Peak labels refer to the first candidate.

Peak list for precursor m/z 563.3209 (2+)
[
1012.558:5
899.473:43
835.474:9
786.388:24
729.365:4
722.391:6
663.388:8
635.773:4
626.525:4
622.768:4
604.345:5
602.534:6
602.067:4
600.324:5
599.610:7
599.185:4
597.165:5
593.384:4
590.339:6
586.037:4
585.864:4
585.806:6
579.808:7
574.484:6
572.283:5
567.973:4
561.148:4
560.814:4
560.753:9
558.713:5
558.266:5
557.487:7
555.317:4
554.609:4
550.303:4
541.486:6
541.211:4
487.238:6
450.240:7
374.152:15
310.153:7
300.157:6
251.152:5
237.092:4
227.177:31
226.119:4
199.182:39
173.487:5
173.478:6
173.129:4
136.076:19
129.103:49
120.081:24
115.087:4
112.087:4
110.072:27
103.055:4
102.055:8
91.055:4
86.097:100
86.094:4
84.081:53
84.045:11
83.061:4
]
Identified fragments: 237.092 = y2, 374.152 = y3, 487.238 = y4, 600.324 = y5, 729.365 = y6, 786.388 = y7, 899.473 = y8, 450.240 = y8^2+, 1012.558 = y9, 227.177 = b2, 310.153 = y3-CH4SO, 722.391 = y7-CH4SO, 835.474 = y8-CH4SO, 199.182 = a2, 251.152 = internal-LH, 300.157 = internal-LGE, 84.045 = imm(E-H2O), 86.097 = imm(L/I), 102.055 = imm(E), 110.072 = imm(H)
ID: ILLGELLHM(ox)A (confidence 99%)
Molecular formula: C51H88N12O14S
Calculated mass: 1124.6264 Da
Explained intensity: 52%
Bond coverage: 8 of 9
Protein match: Rapamycin-insensitive companion of mTOR (RICTOR, Q6R327)
Protein's organism: Homo sapiens

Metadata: The sample comes from Homo sapiens. HLA-I complexes from SK-N-MC/HLA-A*02:01 cells were immunoprecipitated (bb7.2 then w6/32) and acid-eluted. Peptides were fractionated on monolithic C18 RP-HPLC into pools, then analysed label-free on an Orbitrap Fusion. Sample details: run type: fraction series; strain: SK-N-MC expressing HLA-A*02:01; material: cells; health: Ewing sarcoma; treatment: interferon gamma; dose: 100 IU/mL; time: 24 h; extract: HLA class I peptides (bb7.2 immunoprecipitation); fraction: 10. Take into account that no protease digestion was applied to these peptides. Spectra from Orbitrap Fusion, fragmentation method HCD.